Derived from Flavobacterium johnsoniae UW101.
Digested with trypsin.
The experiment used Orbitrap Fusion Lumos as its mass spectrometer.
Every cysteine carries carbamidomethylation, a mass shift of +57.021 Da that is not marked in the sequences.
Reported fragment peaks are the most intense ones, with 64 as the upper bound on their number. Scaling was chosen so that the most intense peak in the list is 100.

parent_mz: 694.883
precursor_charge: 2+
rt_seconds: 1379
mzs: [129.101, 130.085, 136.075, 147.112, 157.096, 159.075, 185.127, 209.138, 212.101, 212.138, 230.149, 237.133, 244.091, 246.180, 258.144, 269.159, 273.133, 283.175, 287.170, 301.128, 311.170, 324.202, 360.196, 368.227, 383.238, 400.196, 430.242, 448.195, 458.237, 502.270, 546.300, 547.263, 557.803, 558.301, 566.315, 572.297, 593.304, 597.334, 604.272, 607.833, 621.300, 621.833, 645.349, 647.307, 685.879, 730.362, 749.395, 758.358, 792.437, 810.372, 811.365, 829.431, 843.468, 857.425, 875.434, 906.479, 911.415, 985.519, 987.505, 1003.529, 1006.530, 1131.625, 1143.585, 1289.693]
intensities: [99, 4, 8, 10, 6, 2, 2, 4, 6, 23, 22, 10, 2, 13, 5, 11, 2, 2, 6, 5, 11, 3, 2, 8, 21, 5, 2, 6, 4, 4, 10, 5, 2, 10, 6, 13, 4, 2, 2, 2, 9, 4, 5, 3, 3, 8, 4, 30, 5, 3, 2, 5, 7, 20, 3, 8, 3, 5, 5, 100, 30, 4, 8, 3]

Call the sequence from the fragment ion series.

Converting the precursor at m/z 694.883 (2+) to neutral mass gives 1387.751 Da.

y series | from C-terminus | start H2O + H+ (19.018):
y1 147.112: +128.094 = K
y2 246.180: +99.068 = V
y3 383.238: +137.058 = H
y4 546.300: +163.062 = Y
y6 792.437: +246.137 = a mass that would fit F + V
y7 906.479: +114.042 = N
y8 1003.529: +97.050 = P
y9 1131.625: +128.096 = K
y11 1289.693: +158.068 = a mass that would fit A + S, or G + T
Beyond the last y ion, up to the whole peptide (MH+): 99.07 = V

The b ladder begins at 1.007 (a proton) and is read from the N-terminus:
b 157.096: +156.089 = a mass that would fit R, or G + V
b 258.144: +101.048 = T
b 597.334: +339.190 = a stretch that the mass alone does not identify
b 843.468: +246.134 = a mass that would fit F + V
b 1006.530: +163.062 = Y
b 1143.585: +137.055 = H
The gap from the last b ion to the whole peptide (MH+, less water) is 227.16, which corresponds to a mass that would fit K + V

Given the precursor mass, the b ion at 157.096 and the y ion at 1289.693 break bonds that are 57.02 apart: G

Putting the steps together: VGTKPN<246.134>YHVK. This is not a full sequence.

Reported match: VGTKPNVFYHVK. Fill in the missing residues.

The gap of 246.134 is VF, calculated 246.137.
Whole peptide: calculated 1387.761 Da, measured 1387.751.

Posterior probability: 0.99
Peaks accounted for: 1003.529: y8, 129.101: a2, 758.358: internal PNVFYH, 1006.530: b9, 230.149: a3, 383.238: y3, 246.180: y2, 572.297: b10++, 311.170: internal PNV, 269.159: internal GTK-H2O, 147.112: y1, 546.300: y4, 237.133: internal HV, 621.300: internal PNVFY, 368.227: b4-H2O, 1143.585: b10, 906.479: y7, 136.075: immonium Y, 843.468: b8, 566.315: y9++, 287.170: internal GTK, 212.101: internal PN, 448.195: internal FYH, 157.096: b2, 400.196: internal YHV, 645.349: y11++, 547.263: internal VFYH, 301.128: internal YH, 258.144: b3, 792.437: y6, 458.237: internal PNVF, 130.085: y1-NH3, 1131.625: y9, 502.270: y8++, 209.138: internal HV-CO, 621.833: b11++, 685.879: prec-H2O++, 1289.693: y11, 273.133: internal YH-CO, 607.833: y10-H2O++, 159.075: internal GT, 557.803: y9-NH3++, 597.334: b6